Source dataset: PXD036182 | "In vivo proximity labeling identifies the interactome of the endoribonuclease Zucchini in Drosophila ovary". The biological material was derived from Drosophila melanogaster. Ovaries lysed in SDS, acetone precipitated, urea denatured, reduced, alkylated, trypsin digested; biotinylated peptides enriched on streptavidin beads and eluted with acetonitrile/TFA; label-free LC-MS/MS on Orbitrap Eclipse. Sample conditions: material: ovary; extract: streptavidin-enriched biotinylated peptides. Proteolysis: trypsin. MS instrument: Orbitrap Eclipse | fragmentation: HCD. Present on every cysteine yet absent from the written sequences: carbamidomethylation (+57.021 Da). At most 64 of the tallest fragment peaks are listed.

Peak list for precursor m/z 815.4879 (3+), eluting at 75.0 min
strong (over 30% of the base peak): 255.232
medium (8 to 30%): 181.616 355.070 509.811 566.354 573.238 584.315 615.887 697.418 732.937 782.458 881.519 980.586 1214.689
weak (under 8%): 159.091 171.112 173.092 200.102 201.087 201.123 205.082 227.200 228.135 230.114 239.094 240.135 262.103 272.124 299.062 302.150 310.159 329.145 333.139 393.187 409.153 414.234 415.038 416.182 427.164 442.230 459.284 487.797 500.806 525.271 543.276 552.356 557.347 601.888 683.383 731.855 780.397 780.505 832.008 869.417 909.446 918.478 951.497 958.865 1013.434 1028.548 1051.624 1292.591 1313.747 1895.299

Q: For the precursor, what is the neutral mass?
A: 2443.442 Da; that is (m/z − 1.00728) times 3.

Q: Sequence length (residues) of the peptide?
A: A total of 23 residues.

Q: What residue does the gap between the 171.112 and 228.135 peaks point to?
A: That is a gap of 57.023, so it matches glycine (G) (residue mass 57.021).

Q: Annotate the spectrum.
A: 171.112 -> b2 | 228.135 -> b3 | 459.284 -> b9(2+) | 500.806 -> b10-H2O(2+) | 509.811 -> b10(2+) | 557.347 -> b11-H2O(2+) | 566.354 -> b11(2+) | 584.315 -> y5 | 615.887 -> b12(2+) | 683.383 -> y6 | 697.418 -> b13(2+) | 732.937 -> b14(2+) | 780.505 -> b8 | 782.458 -> y7 | 832.008 -> b16(2+) | 881.519 -> y8 | 980.586 -> y9 | 1051.624 -> y10 | 1214.689 -> y11 | 1313.747 -> y12

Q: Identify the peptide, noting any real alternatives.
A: AVGIARIVHTLVYAVVVVPQPSR
How sure: very strong, 99%